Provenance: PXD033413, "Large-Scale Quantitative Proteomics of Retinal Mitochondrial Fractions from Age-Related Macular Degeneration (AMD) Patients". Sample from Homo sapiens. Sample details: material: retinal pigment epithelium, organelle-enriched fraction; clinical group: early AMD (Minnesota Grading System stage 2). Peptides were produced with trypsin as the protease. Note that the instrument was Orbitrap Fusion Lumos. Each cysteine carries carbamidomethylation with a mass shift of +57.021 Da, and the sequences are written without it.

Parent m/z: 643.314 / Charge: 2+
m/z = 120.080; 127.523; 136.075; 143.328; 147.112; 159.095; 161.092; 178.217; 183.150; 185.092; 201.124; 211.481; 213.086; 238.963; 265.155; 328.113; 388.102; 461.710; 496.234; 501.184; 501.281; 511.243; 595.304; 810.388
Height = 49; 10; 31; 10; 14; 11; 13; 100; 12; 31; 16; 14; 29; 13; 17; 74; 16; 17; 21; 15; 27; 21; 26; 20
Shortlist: {"DPDVNMLHVFV": 0.99}
PTMs: none | Calculated mass: 1284.6173 Da | Explained intensity: 47% | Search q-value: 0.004 | Protein: Acyl-CoA 6-desaturase (FADS2, O95864) | Taxon: Homo sapiens | Neutral mass: 1284.613 Da | Peptide ends: one end was not made by the enzyme
Assigned peaks: 265.155 = y2, 501.281 = y4, 213.086 = b2, 328.113 = b3, 461.710 = b8(2+), 511.243 = b9(2+), 185.092 = a2, 496.234 = internal NMLH, 120.080 = F immonium